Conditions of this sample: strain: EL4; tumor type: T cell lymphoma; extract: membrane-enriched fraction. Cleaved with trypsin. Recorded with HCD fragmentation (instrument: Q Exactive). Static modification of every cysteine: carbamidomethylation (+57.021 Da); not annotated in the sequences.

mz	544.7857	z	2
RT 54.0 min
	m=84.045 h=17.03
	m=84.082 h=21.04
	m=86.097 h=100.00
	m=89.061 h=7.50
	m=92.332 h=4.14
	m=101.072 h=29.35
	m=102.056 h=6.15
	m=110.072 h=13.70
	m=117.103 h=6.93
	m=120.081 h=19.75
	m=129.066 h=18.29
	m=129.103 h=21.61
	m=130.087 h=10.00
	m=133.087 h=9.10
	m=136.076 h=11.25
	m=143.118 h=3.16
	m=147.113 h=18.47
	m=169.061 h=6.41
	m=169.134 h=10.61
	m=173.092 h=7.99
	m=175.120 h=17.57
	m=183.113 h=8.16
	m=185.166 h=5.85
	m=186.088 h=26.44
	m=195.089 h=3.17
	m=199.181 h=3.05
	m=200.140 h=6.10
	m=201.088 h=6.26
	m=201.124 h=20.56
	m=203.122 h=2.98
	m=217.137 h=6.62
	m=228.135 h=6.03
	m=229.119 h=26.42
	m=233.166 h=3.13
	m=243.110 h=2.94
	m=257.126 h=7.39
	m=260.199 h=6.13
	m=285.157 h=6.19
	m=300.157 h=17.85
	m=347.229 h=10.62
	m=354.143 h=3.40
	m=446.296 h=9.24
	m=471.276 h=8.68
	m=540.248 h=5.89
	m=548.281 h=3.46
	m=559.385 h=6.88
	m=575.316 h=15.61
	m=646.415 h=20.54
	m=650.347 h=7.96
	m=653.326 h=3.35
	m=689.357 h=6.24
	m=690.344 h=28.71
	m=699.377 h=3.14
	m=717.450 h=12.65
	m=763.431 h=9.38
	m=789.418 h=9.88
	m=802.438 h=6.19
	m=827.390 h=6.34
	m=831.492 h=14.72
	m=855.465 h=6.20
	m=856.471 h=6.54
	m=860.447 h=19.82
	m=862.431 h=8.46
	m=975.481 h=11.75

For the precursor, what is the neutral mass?
Multiplying (m/z − 1.00728) by 2 gives a neutral mass of 1087.557 Da.

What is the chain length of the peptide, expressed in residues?
Length: 10 residues.

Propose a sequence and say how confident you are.
* IDAVDAETVR (0.99)

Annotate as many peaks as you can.
y1 = 175.120, y5 = 575.316, y6 = 690.344, y7 = 789.418, y8 = 860.447, y9 = 975.481, b2 = 229.119, b3 = 300.157, a2 = 201.124, imm(E-H2O) = 84.045, imm(L/I) = 86.097, imm(E) = 102.056